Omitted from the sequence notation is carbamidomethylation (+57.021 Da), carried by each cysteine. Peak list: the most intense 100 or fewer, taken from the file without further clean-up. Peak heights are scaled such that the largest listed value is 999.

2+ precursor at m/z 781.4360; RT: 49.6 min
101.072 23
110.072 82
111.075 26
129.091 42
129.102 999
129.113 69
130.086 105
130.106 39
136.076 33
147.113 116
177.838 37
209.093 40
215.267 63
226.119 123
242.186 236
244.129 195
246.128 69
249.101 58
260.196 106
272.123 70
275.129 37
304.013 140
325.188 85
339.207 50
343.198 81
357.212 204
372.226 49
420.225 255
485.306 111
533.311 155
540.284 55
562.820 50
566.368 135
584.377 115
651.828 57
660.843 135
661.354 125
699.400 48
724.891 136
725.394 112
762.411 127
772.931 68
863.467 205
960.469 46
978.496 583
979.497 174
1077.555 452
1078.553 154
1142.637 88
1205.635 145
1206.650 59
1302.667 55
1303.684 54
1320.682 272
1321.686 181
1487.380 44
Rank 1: LKDKVDTTQLCLK
ID confidence: almost certain
Elemental formula: C67H120N18O22S; Calculated monoisotopic mass: 1560.8545 Da; Precursor mass error: +1.9 ppm; Bond coverage: 11 of 12; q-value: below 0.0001; Protein's organism: Helicobacter cinaedi; Order not fixed by the main ion series: T8-Q9
Peak annotations: 101.072 -> imm(Q); 129.102 -> y1-H2O; 130.086 -> y1-NH3; 130.106 -> y1-H2O+i; 147.113 -> y1; 242.186 -> b2; 244.129 -> internal-KD; 260.196 -> y2; 339.207 -> b3-H2O; 343.198 -> internal-DKV; 357.212 -> b3; 372.226 -> internal-KDK; 420.225 -> y3; 485.306 -> b4; 533.311 -> y4; 562.820 -> b10-H2O(2+); 566.368 -> b5-H2O; 584.377 -> b5; 651.828 -> b11(2+); 660.843 -> y11(2+); 699.400 -> b6; 724.891 -> y12(2+); 725.394 -> y12(2+)+i; 762.411 -> y6; 863.467 -> y7; 960.469 -> y8-H2O; 978.496 -> y8; 979.497 -> y8+i; 1077.555 -> y9; 1078.553 -> y9+i; 1142.637 -> b10; 1205.635 -> y10; 1302.667 -> b11; 1320.682 -> y11; 1321.686 -> y11+i

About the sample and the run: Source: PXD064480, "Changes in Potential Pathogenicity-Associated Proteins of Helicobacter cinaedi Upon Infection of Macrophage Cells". The sample is from Helicobacter cinaedi CCUG 18818 = ATCC BAA-847. Sample conditions: strain: ATCC BAA-847. The digest was prepared with trypsin. The instrument used was Q Exactive HF.